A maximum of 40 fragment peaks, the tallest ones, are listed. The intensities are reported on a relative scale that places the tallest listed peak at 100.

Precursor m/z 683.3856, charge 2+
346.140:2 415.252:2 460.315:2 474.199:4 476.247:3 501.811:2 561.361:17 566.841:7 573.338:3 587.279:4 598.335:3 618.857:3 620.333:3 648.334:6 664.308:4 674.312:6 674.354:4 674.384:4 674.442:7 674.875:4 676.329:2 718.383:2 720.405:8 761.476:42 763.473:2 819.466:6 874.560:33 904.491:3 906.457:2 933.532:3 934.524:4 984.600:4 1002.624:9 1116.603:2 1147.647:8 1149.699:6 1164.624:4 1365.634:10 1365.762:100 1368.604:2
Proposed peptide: ESFQLSITK[hydroxyisobutyryl]VK (fairly confident, 85%); or ESFQLSITKVK[hydroxyisobutyryl] (doubtful, 5%)
The fragments leave the site open.
Modifications: hydroxyisobutyrylation on K9 | Molecular formula: C62H104N14O20 | Explained intensity: 76% | Bonds covered: 8 of 10 | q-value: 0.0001 | From protein: Transmembrane and immunoglobulin domain-containing protein 1 (Tmigd1, Q9D7L8) | Location: 175-185 | Measured neutral mass: 1364.757 Da
Fragment assignments for the first candidate:
* 346.140 = b3-18
* 415.252 = internal-TK[hydroxyisobutyryl]V
* 460.315 = y3
* 474.199 = b4-18
* 476.247 = internal-SFQL
* 501.811 = y8(2+)
* 561.361 = y4
* 566.841 = y9-17(2+)
* 587.279 = b5-18
* 618.857 = y10(2+)
* 674.312 = b6-18
* 674.384 = precursor-18(2+)
* 674.442 = y5
* 674.875 = precursor-17(2+)
* 761.476 = y6
* 874.560 = y7
* 906.457 = b8
* 984.600 = y8-18
* 1002.624 = y8
* 1149.699 = y9
* 1365.762 = precursor

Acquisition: Taxonomy: Mus musculus. Sample conditions: material: kidney. Proteins were proteolysed with trypsin. Acquired on timsTOF Pro. The peak lists were processed by MaxQuant, which moves fragments of known charge to their 1+ m/z.